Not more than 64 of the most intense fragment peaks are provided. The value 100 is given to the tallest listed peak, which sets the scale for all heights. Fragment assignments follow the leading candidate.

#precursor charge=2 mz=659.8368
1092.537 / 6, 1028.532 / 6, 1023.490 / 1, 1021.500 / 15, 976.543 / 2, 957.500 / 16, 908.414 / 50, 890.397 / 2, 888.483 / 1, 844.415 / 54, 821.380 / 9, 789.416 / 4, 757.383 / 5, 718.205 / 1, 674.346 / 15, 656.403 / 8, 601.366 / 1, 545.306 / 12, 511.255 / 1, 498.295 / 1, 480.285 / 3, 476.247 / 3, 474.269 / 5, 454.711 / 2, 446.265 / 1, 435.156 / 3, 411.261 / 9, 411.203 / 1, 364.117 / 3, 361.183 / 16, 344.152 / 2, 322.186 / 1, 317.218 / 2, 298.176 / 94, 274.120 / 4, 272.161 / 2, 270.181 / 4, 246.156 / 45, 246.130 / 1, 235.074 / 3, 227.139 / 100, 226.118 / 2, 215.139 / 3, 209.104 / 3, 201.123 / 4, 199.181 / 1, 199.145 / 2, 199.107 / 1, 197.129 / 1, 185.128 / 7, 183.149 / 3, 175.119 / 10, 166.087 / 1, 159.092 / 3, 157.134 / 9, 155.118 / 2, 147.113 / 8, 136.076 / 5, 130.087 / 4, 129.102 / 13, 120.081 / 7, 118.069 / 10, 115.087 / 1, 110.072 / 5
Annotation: 157.134 int LA-28, 175.119 y1, 185.128 int LA, 199.145 a2, 201.123 int IS, 227.139 b2, 235.074 int SM[Oxidation], 246.156 y2, 270.181 a3, 272.161 int AIS, 298.176 b3, 361.183 y3, 364.117 int SM[Oxidation]E, 411.261 b4, 435.156 int SM[Oxidation]EA, 454.711 y8(2+), 474.269 y4, 480.285 b5-18, 498.295 b5, 511.255 y9(2+), 545.306 y5, 674.346 y6, 757.383 y7-64, 821.380 y7, 844.415 y8-64, 890.397 y8-18, 908.414 y8, 957.500 y9-64, 1021.500 y9, 1028.532 y10-64, 1092.537 y10
Ranking:
1) [Acetyl]-ALAISM[Oxidation]EAIDAR [0.99]
PTMs: acetylation on the N-terminus and oxidation on M6 | Chemical formula: C55H95N15O20S | Cleavages seen: 10 of 11 | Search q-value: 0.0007 | From protein: Eukaryotic translation initiation factor 3 subunit B (LOC100822093, I1GQ18) | Location: 2-13 | Taxon: Brachypodium distachyon | Measured neutral mass: 1317.659 Da

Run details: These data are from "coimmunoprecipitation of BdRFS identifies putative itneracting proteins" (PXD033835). Biological source: Brachypodium distachyon. Sample conditions: material: leaf; health: healthy; extract: co-immunoprecipitation eluate, in-gel trypsin digest. For digestion, trypsin was used. The instrument in this experiment was Q Exactive HF. The software merged each recognised isotope cluster into one peak at charge 1.